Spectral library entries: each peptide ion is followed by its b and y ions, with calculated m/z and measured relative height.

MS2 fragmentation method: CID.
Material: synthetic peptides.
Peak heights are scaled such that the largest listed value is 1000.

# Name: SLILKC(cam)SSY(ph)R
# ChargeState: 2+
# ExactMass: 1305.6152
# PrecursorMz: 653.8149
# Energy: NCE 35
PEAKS
201.123   360 = b2
278.197   30 = b5²⁺
314.207   680 = b3
358.212   150 = b6²⁺
376.625   120 = y5²⁺
418.149   160 = y2
427.292   290 = b4
440.673   320 = y6²⁺
445.244   130 = b8²⁺
497.215   550 = y7²⁺
505.181   300 = y3
553.757   820 = y8²⁺
555.386   190 = b5
566.759   110 = b9²⁺
592.213   560 = y4
610.299   390 = y9²⁺
715.417   180 = b6
752.243   1000 = y5
802.449   60 = b7
880.338   910 = y6
889.481   10 = b8
993.422   500 = y7
1106.506   110 = y8
1132.511   50 = b9

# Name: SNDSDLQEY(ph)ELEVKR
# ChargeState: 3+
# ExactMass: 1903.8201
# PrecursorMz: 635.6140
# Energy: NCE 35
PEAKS
201.645   10 = y3²⁺
202.082   50 = b2
303.214   20 = y2
317.109   50 = b3
322.708   30 = y5²⁺
387.229   50 = y6²⁺
402.282   40 = y3
404.141   30 = b4
508.744   50 = y7²⁺
519.168   30 = b5
531.325   30 = y4
573.266   120 = y8²⁺
644.409   20 = y5
693.837   290 = y10²⁺
751.350   460 = y11²⁺
760.311   20 = b7
794.866   720 = y12²⁺
852.380   1000 = y13²⁺
865.861   20 = b14²⁺
889.353   20 = b8
909.401   50 = y14²⁺
1016.481   20 = y7

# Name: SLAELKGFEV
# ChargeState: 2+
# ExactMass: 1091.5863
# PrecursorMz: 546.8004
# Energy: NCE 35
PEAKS
201.123   320 = b2
247.129   90 = y2
272.160   130 = b3
394.197   10 = y3
401.203   170 = b4
423.740   30 = b8²⁺
446.742   160 = y8²⁺
451.219   110 = y4
488.261   650 = b9²⁺
503.284   30 = y9²⁺
514.287   220 = b5
579.314   240 = y5
642.382   150 = b6
692.398   310 = y6
699.404   20 = b7
821.440   260 = y7
846.472   340 = b8
892.477   1000 = y8
975.515   530 = b9

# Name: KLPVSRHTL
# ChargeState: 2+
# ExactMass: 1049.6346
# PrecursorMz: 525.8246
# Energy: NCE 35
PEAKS
233.150   20 = y2
242.186   100 = b2
339.239   30 = b3
370.208   10 = y3
405.235   740 = y7²⁺
409.753   40 = b7²⁺
438.307   30 = b4
460.277   80 = b8²⁺
461.777   390 = y8²⁺
613.342   80 = y5
681.441   20 = b6
712.410   30 = y6
809.463   1000 = y7
818.500   20 = b7
922.547   70 = y8

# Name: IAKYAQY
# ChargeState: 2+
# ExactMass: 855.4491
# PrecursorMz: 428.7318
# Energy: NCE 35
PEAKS
182.081   610 = y1
185.128   360 = b2
310.140   100 = y2
313.223   50 = b3
338.195   250 = b6²⁺
381.177   30 = y3
476.287   60 = b4
544.240   140 = y4
547.324   160 = b5
672.335   1000 = y5
675.382   990 = b6
743.372   370 = y6

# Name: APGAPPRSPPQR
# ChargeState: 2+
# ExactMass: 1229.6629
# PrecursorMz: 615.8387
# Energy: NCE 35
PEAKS
175.119   102 = y1
226.119   458 = b3
297.156   339 = b4
367.701   34 = b8²⁺
370.712   17 = y6²⁺
394.208   51 = b5
400.230   51 = y3
416.227   34 = b9²⁺
419.238   34 = y7²⁺
467.764   1000 = y8²⁺
491.261   17 = b6
497.283   695 = y4
503.283   322 = y9²⁺
528.783   68 = b11²⁺
531.794   949 = y10²⁺
580.320   424 = y11²⁺
584.315   695 = y5
647.362   288 = b7
734.394   390 = b8
740.416   17 = y6
831.447   85 = b9
837.469   68 = y7
928.500   34 = b10
934.522   237 = y8
1005.559   34 = y9
1056.558   949 = b11
1062.580   51 = y10

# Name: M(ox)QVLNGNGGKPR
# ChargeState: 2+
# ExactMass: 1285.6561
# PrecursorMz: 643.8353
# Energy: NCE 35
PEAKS
272.172   310 = y2
276.101   172 = b2
375.170   379 = b3
400.267   69 = y3
456.754   34 = y9²⁺
488.254   138 = b4
506.288   103 = y10²⁺
514.310   138 = y5
556.779   69 = b11²⁺
602.297   241 = b5
628.353   1000 = y6
685.374   310 = y7
773.361   69 = b7
799.417   483 = y8
912.501   621 = y9
1011.569   345 = y10
1015.499   103 = b10

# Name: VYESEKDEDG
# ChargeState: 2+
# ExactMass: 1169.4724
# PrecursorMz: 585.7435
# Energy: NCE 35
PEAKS
191.066   40 = y2
263.139   370 = b2
392.182   140 = b3
435.136   20 = y4
454.678   20 = y8²⁺
479.214   60 = b4
490.714   50 = b8²⁺
536.209   90 = y9²⁺
548.227   770 = b9²⁺
563.231   160 = y5
608.256   60 = b5
692.273   80 = y6
736.351   30 = b6
779.305   520 = y7
851.378   40 = b7
908.348   1000 = y8
980.421   200 = b8
1071.411   70 = y9

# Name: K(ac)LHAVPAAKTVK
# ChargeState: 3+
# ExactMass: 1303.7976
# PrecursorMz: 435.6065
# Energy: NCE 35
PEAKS
142.602   20 = b2²⁺
147.113   50 = y1
238.166   10 = y4²⁺
246.181   30 = y2
273.684   20 = y5²⁺
284.197   80 = b2
296.184   100 = b5²⁺
344.711   70 = b6²⁺
347.229   40 = y3
357.729   1000 = y7²⁺
380.229   40 = b7²⁺
407.263   20 = y8²⁺
415.748   30 = b8²⁺
421.256   130 = b3
442.782   20 = y9²⁺
475.324   50 = y4
479.795   10 = b9²⁺
492.293   140 = b4
511.311   420 = y10²⁺
530.319   370 = b10²⁺
546.361   140 = y5
567.853   100 = y11²⁺
579.853   60 = b11²⁺
591.361   570 = b5
617.398   110 = y6
714.451   300 = y7
759.451   40 = b7
813.519   20 = y8
830.488   30 = b8

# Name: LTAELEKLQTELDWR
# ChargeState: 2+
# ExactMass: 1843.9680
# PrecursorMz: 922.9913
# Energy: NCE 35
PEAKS
361.198   1000 = y2
415.219   60 = b4
474.233   10 = y7²⁺
476.225   70 = y3
528.303   50 = b5
564.319   20 = b10²⁺
589.309   130 = y4
594.822   20 = y9²⁺
657.345   140 = b6
659.344   20 = y10²⁺
685.382   10 = b12²⁺
715.886   110 = y11²⁺
718.352   150 = y5
742.896   30 = b13²⁺
780.407   80 = y12²⁺
785.440   110 = b7
815.925   150 = y13²⁺
819.400   390 = y6
835.935   20 = b14²⁺
866.449   90 = y14²⁺
898.524   350 = b8
947.458   440 = y7
1026.583   210 = b9
1060.542   870 = y8
1127.631   80 = b10
1188.637   520 = y9
1256.673   120 = b11
1317.680   300 = y10
1369.757   80 = b12
1430.764   120 = y11
1484.784   990 = b13
1559.806   10 = y12
1630.844   20 = y13
1670.864   40 = b14

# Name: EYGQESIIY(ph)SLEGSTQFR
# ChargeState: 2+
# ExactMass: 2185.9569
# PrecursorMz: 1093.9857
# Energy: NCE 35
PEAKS
322.187   30 = y2
450.246   60 = y3
478.193   50 = b4
551.294   190 = y4
607.236   60 = b5
638.326   170 = y5
694.268   20 = b6
695.347   1000 = y6
747.355   10 = y12²⁺
807.352   160 = b7
824.390   510 = y7
855.393   30 = y14²⁺
919.422   40 = y15²⁺
920.436   140 = b8
937.474   210 = y8
947.933   70 = y16²⁺
1024.506   620 = y9
1029.464   50 = y17²⁺
1163.466   140 = b9
1250.498   120 = b10
1267.535   900 = y10
1363.582   80 = b11
1380.620   780 = y11
1492.624   290 = b12
1493.704   320 = y12
1549.646   40 = b13
1580.736   210 = y13
1636.678   60 = b14
1709.778   60 = y14
1737.725   10 = b15
1865.784   30 = b16

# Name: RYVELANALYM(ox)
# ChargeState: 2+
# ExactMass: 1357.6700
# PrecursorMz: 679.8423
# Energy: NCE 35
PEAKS
320.172   10 = b2
329.117   580 = y2
419.240   60 = b3
423.727   10 = b7²⁺
442.201   170 = y3
459.246   90 = b8²⁺
513.238   130 = y4
515.788   80 = b9²⁺
548.283   90 = b4
597.319   190 = b10²⁺
627.281   500 = y5
661.367   280 = b5
698.318   110 = y6
732.404   230 = b6
811.402   70 = y7
846.447   170 = b7
917.484   350 = b8
940.444   60 = y8
1030.568   1000 = b9
1039.513   10 = y9
1193.631   480 = b10

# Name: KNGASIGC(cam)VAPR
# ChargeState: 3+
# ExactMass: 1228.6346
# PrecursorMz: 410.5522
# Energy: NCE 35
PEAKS
172.108   11 = y3²⁺
175.119   33 = y1
186.106   11 = b4²⁺
221.642   110 = y4²⁺
229.622   22 = b5²⁺
243.145   33 = b2
272.172   231 = y2
286.164   33 = b6²⁺
300.167   11 = b3
301.658   341 = y5²⁺
314.674   121 = b7²⁺
330.168   385 = y6²⁺
343.209   1000 = y3
371.204   66 = b4
386.710   154 = y7²⁺
394.690   549 = b8²⁺
430.226   242 = y8²⁺
442.277   561 = y4
444.224   802 = b9²⁺
458.236   66 = b5
465.745   33 = y9²⁺
479.742   187 = b10²⁺
494.256   44 = y10²⁺
528.269   44 = b11²⁺
551.277   55 = y11²⁺
571.320   220 = b6
602.308   121 = y5
628.341   143 = b7
659.329   110 = y6
788.372   88 = b8

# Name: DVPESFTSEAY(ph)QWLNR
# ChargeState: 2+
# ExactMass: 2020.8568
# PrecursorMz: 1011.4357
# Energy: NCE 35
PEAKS
402.246   20 = y3
588.325   70 = y4
675.298   10 = b6
716.384   60 = y5
747.824   20 = y11²⁺
776.346   20 = b7
863.378   20 = b8
904.388   1000 = y14²⁺
953.922   30 = y15²⁺
959.414   90 = y6
992.421   80 = b9
1030.451   70 = y7
1063.458   30 = b10
1159.493   30 = y8
1246.525   70 = y9
1306.488   40 = b11
1347.573   80 = y10
1434.546   50 = b12
1494.641   30 = y11
1581.673   40 = y12
1620.625   20 = b13
1733.709   30 = b14
1847.752   10 = b15